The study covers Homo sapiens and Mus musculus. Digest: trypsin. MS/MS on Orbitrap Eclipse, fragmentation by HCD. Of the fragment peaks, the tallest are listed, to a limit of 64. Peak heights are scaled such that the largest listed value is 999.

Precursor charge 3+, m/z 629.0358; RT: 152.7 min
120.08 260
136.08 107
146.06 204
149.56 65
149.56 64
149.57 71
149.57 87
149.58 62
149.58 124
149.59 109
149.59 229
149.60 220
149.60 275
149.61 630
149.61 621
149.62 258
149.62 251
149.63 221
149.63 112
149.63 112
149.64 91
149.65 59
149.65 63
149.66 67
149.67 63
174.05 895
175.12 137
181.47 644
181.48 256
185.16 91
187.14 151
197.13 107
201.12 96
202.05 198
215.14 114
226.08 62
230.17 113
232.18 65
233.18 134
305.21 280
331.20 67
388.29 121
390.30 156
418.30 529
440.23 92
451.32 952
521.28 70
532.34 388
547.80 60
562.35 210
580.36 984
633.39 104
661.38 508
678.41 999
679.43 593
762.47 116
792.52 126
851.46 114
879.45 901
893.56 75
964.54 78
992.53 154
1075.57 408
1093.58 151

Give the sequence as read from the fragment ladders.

Given a precursor m/z of 629.0358 and a charge of 3+, the neutral mass equals 1884.086 Da.

Take water plus a proton (19.018) as the start and read the y series from the C-terminus:
y1 451.32: +432.30 = K(+304.21)
y2 580.36: +129.04 = E
y3 679.43: +99.07 = V
y4 792.52: +113.09 = L/I
y5 893.56: +101.04 = T
From: last y ion; to: whole peptide (MH+); difference: 991.53 = a gap (residues unknown)

b ladder (N-terminus first), start = proton (1.007):
b1 418.30: +417.29 = L/I with the terminal +304.21
b2 532.34: +114.04 = N
b3 661.38: +129.04 = E
b ion 879.45: +218.07 = possibly A + M(+15.99), or M + S
b ion 992.53: +113.08 = L/I
b ion 1093.58: +101.05 = T

So far the sequence reads (tmtpro)-LNE[218.07]LTLVEK(tmtpro), with masses in place of the unread parts. Read L as L or I.

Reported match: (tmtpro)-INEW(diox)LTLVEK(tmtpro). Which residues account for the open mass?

W(diox) accounts for the 218.07 gap (calc. 218.069).
Whole peptide: calculated 1884.085 Da, measured 1884.086.

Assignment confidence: 90%
Peak assignments:
451.32,y1
580.36,y2
679.43,y3
792.52,y4
893.56,y5
418.30,b1
532.34,b2
661.38,b3
879.45,b4
992.53,b5
1093.58,b6
562.35,y2-H2O
1075.57,b6-H2O
390.30,a1
633.39,a3
851.46,a4
964.54,a5
305.21,cleaved tag